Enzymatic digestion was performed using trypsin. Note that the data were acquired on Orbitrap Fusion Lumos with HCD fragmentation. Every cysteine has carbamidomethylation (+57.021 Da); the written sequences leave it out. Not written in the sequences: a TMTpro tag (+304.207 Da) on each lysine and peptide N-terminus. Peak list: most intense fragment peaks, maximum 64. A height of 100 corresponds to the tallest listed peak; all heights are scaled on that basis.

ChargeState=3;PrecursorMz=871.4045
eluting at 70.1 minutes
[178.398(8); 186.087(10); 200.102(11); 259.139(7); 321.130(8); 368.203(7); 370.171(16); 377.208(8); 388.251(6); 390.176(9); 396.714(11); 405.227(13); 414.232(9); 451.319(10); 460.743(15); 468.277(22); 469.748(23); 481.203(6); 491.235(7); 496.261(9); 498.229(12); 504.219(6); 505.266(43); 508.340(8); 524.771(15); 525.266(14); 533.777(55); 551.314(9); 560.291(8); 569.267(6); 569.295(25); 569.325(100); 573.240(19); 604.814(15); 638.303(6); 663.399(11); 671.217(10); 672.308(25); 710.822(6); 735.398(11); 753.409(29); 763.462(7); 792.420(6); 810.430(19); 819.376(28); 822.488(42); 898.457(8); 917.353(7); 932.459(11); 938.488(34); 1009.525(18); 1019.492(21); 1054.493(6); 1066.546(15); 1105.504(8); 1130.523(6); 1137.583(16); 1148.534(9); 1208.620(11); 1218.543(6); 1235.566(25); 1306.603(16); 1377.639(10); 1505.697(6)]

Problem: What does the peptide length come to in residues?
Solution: A total of 22 residues.

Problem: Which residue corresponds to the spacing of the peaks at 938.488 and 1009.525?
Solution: Gap of 71.037 observed, consistent with residue mass 71.037 for alanine (A).

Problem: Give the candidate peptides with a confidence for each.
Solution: YTPSGQAGAAASESLFVS(+79.97)NHAY
Confidence: 99%
Alternatives: none close

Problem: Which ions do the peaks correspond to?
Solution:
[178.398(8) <n/a>; 186.087(10) <internal-GQ>; 200.102(11) <internal-QA>; 259.139(7) <n/a>; 321.130(8) <n/a>; 368.203(7) <n/a>; 370.171(16) <internal-PSGQ>; 377.208(8) <n/a>; 388.251(6) <n/a>; 390.176(9) <y3>; 396.714(11) <n/a>; 405.227(13) <n/a>; 414.232(9) <n/a>; 451.319(10) <n/a>; 460.743(15) <n/a>; 468.277(22) <b1>; 469.748(23) <n/a>; 481.203(6) <n/a>; 491.235(7) <n/a>; 496.261(9) <n/a>; 498.229(12) <internal-PSGQAG>; 504.219(6) <y4>; 505.266(43) <n/a>; 508.340(8) <n/a>; 524.771(15) <n/a>; 525.266(14) <n/a>; 533.777(55) <n/a>; 551.314(9) <b2-H2O>; 560.291(8) <n/a>; 569.267(6) <n/a>; 569.295(25) <n/a>; 569.325(100) <b2>; 573.240(19) <y5-H3PO4>; 604.814(15) <n/a>; 638.303(6) <n/a>; 663.399(11) <n/a>; 671.217(10) <y5>; 672.308(25) <y6-H3PO4>; 710.822(6) <n/a>; 735.398(11) <b4-H2O>; 753.409(29) <b4>; 763.462(7) <n/a>; 792.420(6) <b5-H2O>; 810.430(19) <b5>; 819.376(28) <y7-H3PO4>; 822.488(42) <n/a>; 898.457(8) <n/a>; 917.353(7) <y7>; 932.459(11) <y8-H3PO4>; 938.488(34) <b6>; 1009.525(18) <b7>; 1019.492(21) <y9-H3PO4>; 1054.493(6) <n/a>; 1066.546(15) <b8>; 1105.504(8) <n/a>; 1130.523(6) <n/a>; 1137.583(16) <b9>; 1148.534(9) <y10-H3PO4>; 1208.620(11) <b10>; 1218.543(6) <n/a>; 1235.566(25) <y11-H3PO4>; 1306.603(16) <y12-H3PO4>; 1377.639(10) <y13-H3PO4>; 1505.697(6) <y15-H3PO4>]

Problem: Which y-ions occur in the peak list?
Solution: y3, y4, y5 and y7.

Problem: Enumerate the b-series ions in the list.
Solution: b1, b2, b4, b5, b6, b7, b8, b9 and b10.

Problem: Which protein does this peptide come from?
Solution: Fructose-bisphosphate aldolase A (ALDOA, P04075), residues 343 to 364.